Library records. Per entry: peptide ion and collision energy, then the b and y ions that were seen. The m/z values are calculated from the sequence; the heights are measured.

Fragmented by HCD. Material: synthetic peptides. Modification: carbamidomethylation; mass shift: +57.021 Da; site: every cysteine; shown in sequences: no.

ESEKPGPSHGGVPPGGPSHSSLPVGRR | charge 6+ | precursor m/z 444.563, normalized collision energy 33
130.085   4.8 y3+++
175.119   24.1 y1+
217.082   4.1 b2+
292.685   14.7 y5++
336.861   17.8 y9+++
349.227   1.9 y6++
363.177   1.5 b7++
365.872   2.0 y10+++
388.188   3.8 b12+++
388.242   2.8 y3+
392.743   12.6 y7++
398.223   13.6 y11+++
417.230   19.9 y12+++
420.539   3.2 b13+++
436.259   65.3 y8++
468.588   100.0 y14+++
471.897   2.7 b15+++
500.939   1.7 y15+++
504.789   26.6 y9++
532.244   4.2 b11++
548.305   18.7 y10++
552.266   2.6 b18+++
571.272   4.9 b5+
581.778   6.9 b12++
584.363   11.0 y5+
596.831   15.4 y11++
625.342   22.3 y12++
630.304   13.2 b13++
653.852   61.4 y13++
702.379   21.8 y14++
871.511   2.1 y8+
1063.480   2.2 b11+

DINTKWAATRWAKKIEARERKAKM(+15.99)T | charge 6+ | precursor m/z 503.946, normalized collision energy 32
120.066   58.4 y1+
229.118   97.1 b2+
267.101   8.5 y2+
286.656   3.3 b5++
343.161   17.3 b3+
369.541   100.0 y9+++
415.214   3.7 b7++
444.209   16.3 b4+
450.250   4.8 y11+++
492.949   24.8 y12+++
518.290   7.7 y8++
553.809   59.0 y9++
572.304   8.3 b5+
594.328   10.9 y5+
618.330   13.6 y10++
621.352   10.1 y15+++
673.386   33.0 y16+++
674.872   30.0 y11++
707.069   8.7 y17+++
730.748   50.1 y18+++
738.919   20.0 y12++
754.427   72.3 y19+++
816.453   62.1 y20+++

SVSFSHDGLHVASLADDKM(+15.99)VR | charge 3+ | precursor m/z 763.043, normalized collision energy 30
175.119   18.7 y1+
187.108   51.3 b2+
274.140   23.3 b3+
274.187   5.3 y2+
275.163   4.3 y4++
332.676   3.5 y5++
421.223   4.0 y3+
425.708   4.7 y7++
482.250   9.7 y8++
508.240   3.4 b5+
525.766   10.1 y9++
534.249   100.0 b10++
549.318   25.5 y4+
561.285   9.7 y10++
583.783   46.3 b11++
610.819   12.3 y11++
619.302   44.9 b12++
645.299   6.8 b6+
662.818   32.5 b13++
664.345   16.3 y5+
679.348   12.2 y12++
719.360   11.9 b14++
754.878   17.0 b15++
760.326   8.8 b7+
764.401   29.7 y14++
779.372   26.4 y6+
821.914   19.2 y15++
850.409   49.0 y7+
890.444   17.5 y16++
930.432   20.7 b9+
933.953   28.6 b18++
933.960   28.6 y17++
963.493   23.2 y8+
1007.494   14.6 y18++
1050.525   33.5 y9+
1051.010   38.1 y19++
1067.490   15.0 b10+
1121.562   42.4 y10+
1166.559   5.9 b11+
1220.630   9.6 y11+

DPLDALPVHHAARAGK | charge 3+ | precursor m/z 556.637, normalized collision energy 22
213.087   13.1 b2+
326.171   18.3 b3+
355.706   4.3 y7++
424.236   1.5 y8++
441.198   20.2 b4+
479.753   1.3 b9++
512.235   11.2 b5+
522.297   41.7 y10++
548.283   3.4 b10++
573.347   2.4 y6+
578.839   25.5 y11++
583.801   1.2 b11++
614.357   44.7 y12++
625.319   14.0 b6+
671.871   100.0 y13++
710.406   3.0 y7+
728.413   37.6 y14++
958.499   1.4 b9+

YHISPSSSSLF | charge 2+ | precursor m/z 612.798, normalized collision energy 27
166.086   82.1 y1+
279.170   41.5 y2+
299.653   0.9 b5++
301.130   21.6 b2+
343.169   6.2 b6++
386.685   16.6 b7++
414.214   24.3 b3+
430.201   5.2 b8++
453.234   1.6 y4+
473.717   8.2 b9++
501.246   32.4 b4+
530.259   5.5 b10++
540.266   0.7 y5+
598.298   2.2 b5+
685.330   19.2 b6+
724.351   7.2 y7+
772.362   18.5 b7+
811.383   2.0 y8+
859.394   18.7 b8+
946.427   100.0 b9+
1059.510   43.0 b10+

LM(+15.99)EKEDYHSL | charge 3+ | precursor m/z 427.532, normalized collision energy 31
110.071   100.0 imm H
132.102   23.8 y1+
219.134   41.7 y2+
261.127   13.0 b2+
324.157   6.7 b5++
356.193   26.5 y3+
446.214   11.2 y7++
519.256   9.4 y4+
575.248   16.8 b9++
584.253   21.1 y9++
634.283   10.5 y5+
763.326   23.1 y6+
891.421   12.4 y7+

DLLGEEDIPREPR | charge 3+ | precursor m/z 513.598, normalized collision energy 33
175.119   5.0 y1+
229.118   37.1 b2+
272.172   65.2 y2+
327.688   4.7 y5++
342.202   2.1 b3+
384.230   32.1 y6++
399.224   0.6 b4+
401.214   1.0 y3+
441.743   5.1 y7++
506.265   10.2 y8++
528.266   0.2 b5+
557.315   0.2 y4+
570.786   8.8 y9++
599.297   100.0 y10++
654.368   1.8 y5+
655.839   72.0 y11++
712.381   0.5 y12++
767.452   0.5 y6+
882.479   0.2 y7+
1011.522   2.9 y8+

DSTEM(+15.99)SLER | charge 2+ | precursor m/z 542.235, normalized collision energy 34
175.119   40.2 y1+
203.066   22.1 b2+
252.642   0.3 y4++
304.114   3.1 b3+
304.162   32.5 y2+
326.160   6.5 y5++
390.681   4.1 y6++
417.246   22.5 y3+
433.157   3.4 b4+
441.205   10.2 y7++
484.721   1.1 y8++
504.278   100.0 y4+
580.192   0.9 b5+
651.313   92.9 y5+
667.224   0.5 b6+
780.356   59.4 y6+
881.403   29.2 y7+
968.435   0.4 y8+

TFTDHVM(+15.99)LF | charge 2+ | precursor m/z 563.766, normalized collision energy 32
166.086   100.0 y1+
249.123   49.0 b2+
279.170   35.9 y2+
351.166   9.3 b6++
424.684   18.6 b7++
426.206   10.3 y3+
602.257   17.2 b5+
701.325   45.4 b6+
848.361   91.9 b7+
878.408   73.2 y7+
961.445   28.8 b8+
1025.476   8.4 y8+

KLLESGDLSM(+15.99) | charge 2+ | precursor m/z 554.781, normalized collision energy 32
166.053   100.0 y1+
242.186   3.8 b2+
253.085   73.6 y2+
355.270   8.3 b3+
366.169   4.2 y3+
472.258   1.0 b9++
484.313   7.8 b4+
538.218   1.6 y5+
571.345   3.5 b5+
625.250   3.2 y6+
628.366   3.5 b6+
743.393   32.8 b7+
856.477   24.5 b8+
943.509   17.2 b9+

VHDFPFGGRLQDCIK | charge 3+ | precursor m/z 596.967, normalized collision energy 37
147.113   45.4 y1+
237.135   100.0 b2+
260.197   15.3 y2+
352.162   48.5 b3+
420.228   31.5 y3+
499.230   13.4 b4+
523.774   6.0 y9++
535.254   6.7 y4+
645.835   97.1 y11++
663.313   6.5 y5+
685.336   2.9 b12++
719.369   43.2 y12++
776.397   5.8 y6+
776.882   31.4 y13++
989.520   2.1 y8+
1046.541   23.8 y9+
1193.609   24.8 y10+
1290.662   23.5 y11+

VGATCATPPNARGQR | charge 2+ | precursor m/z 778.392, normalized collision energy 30
175.119   90.8 y1+
228.134   18.8 b3+
360.199   32.9 y3+
448.246   100.0 y8++
661.297   31.6 b7+
664.828   24.3 y12++
700.347   21.2 y13++
728.857   21.3 y14++
895.486   84.0 y8+
1196.584   22.0 b12+
1381.664   27.4 b14+
1399.686   22.8 y13+

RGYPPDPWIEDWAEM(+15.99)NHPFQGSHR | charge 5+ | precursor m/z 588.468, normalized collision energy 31
175.119   15.9 y1+
214.130   1.9 b2+
237.627   3.6 b4++
286.153   16.0 b5++
312.178   2.1 y2+
343.666   1.9 b6++
377.193   50.9 b3+
392.193   5.9 b7++
399.210   3.0 y3+
414.709   8.7 y7++
456.231   11.1 y4+
474.246   9.1 b4+
476.214   4.8 y12+++
483.239   3.8 y8++
485.233   3.3 b8++
538.241   2.8 y13+++
540.260   7.6 y9++
541.775   3.8 b9++
584.290   9.0 y5+
613.778   19.5 y10++
678.299   28.5 y11++
686.326   100.0 b6+
713.818   42.8 y12++
731.358   8.8 y6+
751.669   3.6 y18+++
783.378   25.3 b7+
806.857   15.4 y13++
828.411   39.2 y7+
864.371   12.8 y14++
928.892   11.1 y15++
930.406   2.9 b15++
965.470   6.0 y8+
969.458   18.9 b8+
985.434   4.1 y16++
1079.513   5.1 y9+